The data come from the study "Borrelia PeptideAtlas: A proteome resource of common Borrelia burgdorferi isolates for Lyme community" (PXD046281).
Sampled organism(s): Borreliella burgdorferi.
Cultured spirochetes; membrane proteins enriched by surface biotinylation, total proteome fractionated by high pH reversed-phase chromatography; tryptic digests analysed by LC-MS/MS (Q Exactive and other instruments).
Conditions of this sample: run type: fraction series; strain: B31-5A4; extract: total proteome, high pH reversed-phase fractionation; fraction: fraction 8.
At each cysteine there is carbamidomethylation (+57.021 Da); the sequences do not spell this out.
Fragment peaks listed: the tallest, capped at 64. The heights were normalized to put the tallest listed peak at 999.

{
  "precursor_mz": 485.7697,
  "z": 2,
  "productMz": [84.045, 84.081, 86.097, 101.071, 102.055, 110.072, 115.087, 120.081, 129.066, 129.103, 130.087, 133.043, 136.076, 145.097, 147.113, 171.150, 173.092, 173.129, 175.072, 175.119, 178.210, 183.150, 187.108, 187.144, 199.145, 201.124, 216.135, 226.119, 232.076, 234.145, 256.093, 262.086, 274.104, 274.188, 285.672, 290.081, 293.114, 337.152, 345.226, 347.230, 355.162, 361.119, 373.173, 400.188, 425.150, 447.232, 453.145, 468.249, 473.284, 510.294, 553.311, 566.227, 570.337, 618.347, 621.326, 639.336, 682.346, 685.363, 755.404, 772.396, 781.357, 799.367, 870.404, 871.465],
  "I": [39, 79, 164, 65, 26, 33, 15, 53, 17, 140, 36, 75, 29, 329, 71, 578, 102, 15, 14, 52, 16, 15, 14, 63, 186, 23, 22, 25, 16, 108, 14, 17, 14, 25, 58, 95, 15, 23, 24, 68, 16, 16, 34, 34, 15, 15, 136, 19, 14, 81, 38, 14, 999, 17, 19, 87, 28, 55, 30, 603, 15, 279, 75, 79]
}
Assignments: y1 +K 147.11, y4 +N(+0.98)NA 447.23, y7 +DLP 772.40, y8 +V 871.47, b2 +VV 199.15, b6 639.34, y1-H2O 129.10, y1-NH3 130.09, y2-NH3 201.12, b6-H2O 621.33, a2 171.15, imm. K-NH3 84.08, imm. L/I 86.10
Leading candidate: VVDLPN(+0.98)NAK
Match probability: 60%
Lower-ranked matches: VVDLPNN(+0.98)AK (25%)
Same sequence; the site is what is uncertain.
Neutral mass: 969.525 Da